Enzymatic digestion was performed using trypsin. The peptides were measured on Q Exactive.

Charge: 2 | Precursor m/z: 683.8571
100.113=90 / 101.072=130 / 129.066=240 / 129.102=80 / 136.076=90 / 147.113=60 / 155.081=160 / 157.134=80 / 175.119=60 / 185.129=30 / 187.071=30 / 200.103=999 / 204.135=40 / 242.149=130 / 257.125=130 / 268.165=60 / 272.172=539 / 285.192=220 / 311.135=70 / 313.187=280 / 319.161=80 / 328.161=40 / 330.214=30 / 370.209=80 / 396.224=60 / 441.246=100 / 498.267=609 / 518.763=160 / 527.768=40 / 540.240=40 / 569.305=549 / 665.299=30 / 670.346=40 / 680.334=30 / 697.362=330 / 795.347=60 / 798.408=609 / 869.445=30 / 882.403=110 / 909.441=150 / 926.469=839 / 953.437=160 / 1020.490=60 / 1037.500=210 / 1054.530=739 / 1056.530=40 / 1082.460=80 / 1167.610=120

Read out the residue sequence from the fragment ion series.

The neutral mass of the precursor (m/z 683.8571, 2+) is 1365.700 Da.

y series from the C-terminal end, starting value H2O + H+ (19.018):
y1 175.119: +156.101 = R
y2 272.172: +97.053 = P
y4 498.267: +226.095 = a gap (could be E + P, in either order)
y6 697.362: +199.095 = a gap (could be A + Q, in either order)
y8 926.469: +229.107 = a gap (could be Q + T, in either order)
y9 1054.530: +128.061 = Q
y10 1167.610: +113.080 = L/I
Remaining mass between the last y ion and MH+: 199.10 = a gap (could be A + Q, in either order)

In the b series, reading runs from the N-terminus and begins at a proton (1.007):
b 129.066: +128.059 = a gap (could be Q, or A + G, in either order)
b 200.103: +71.037 = A
b 313.187: +113.084 = L/I
b 441.246: +128.059 = Q
b 569.305: +128.059 = Q
b 670.346: +101.041 = T
b 798.408: +128.062 = Q
b 869.445: +71.037 = A

Together the steps give <gap 128.059>ALQQTQA<gap 226.095>PR, with each open stretch written as its mass. Leu and Ile weigh the same, so both are written L.

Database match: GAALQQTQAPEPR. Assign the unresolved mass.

GA weighs 128.059, for the gap of 128.059.
PE weighs 226.095, for the gap of 226.095.
Whole peptide: calculated 1365.700 Da, measured 1365.700.

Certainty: 99%
Identified fragments: a2 (101.072); b2 (129.066); int AL-CO (157.134); y1 (175.119); int AL (185.129); b3 (200.103); int LQ (242.149); int QQ (257.125); y2 (272.172); a4 (285.192); b4 (313.187); int LQQ (370.209); b5 (441.246); y4 (498.267); y9-H2O 2+ (518.763); y9 2+ (527.768); b6 (569.305); b7 (670.346); y6-NH3 (680.334); y6 (697.362); b8 (798.408); b9 (869.445); y8-NH3 (909.441); y8 (926.469); y9-NH3 (1037.500); y9 (1054.530); y10 (1167.610)